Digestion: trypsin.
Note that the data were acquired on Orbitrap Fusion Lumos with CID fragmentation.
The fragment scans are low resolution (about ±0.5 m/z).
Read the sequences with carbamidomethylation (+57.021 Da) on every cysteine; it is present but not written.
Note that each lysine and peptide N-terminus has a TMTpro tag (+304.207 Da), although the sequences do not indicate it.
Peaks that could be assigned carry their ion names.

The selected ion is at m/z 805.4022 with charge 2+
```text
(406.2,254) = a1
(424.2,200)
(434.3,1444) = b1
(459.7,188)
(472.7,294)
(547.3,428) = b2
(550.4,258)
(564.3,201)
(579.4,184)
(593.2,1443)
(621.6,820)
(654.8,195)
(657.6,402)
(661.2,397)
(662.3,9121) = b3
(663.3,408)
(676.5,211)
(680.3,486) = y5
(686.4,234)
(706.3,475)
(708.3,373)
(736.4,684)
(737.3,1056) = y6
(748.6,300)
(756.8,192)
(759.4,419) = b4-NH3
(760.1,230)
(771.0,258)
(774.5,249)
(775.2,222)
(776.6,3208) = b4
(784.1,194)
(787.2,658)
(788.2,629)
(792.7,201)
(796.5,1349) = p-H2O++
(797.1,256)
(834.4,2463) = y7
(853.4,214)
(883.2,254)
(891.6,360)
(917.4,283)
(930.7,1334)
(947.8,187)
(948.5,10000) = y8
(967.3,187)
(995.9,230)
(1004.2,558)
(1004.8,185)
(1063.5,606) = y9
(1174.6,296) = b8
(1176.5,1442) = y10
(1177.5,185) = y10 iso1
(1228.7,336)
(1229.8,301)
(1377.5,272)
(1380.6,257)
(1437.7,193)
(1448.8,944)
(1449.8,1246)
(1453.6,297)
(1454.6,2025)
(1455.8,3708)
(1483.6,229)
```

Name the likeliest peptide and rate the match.
ELDNPGPFTCR
How sure: 99%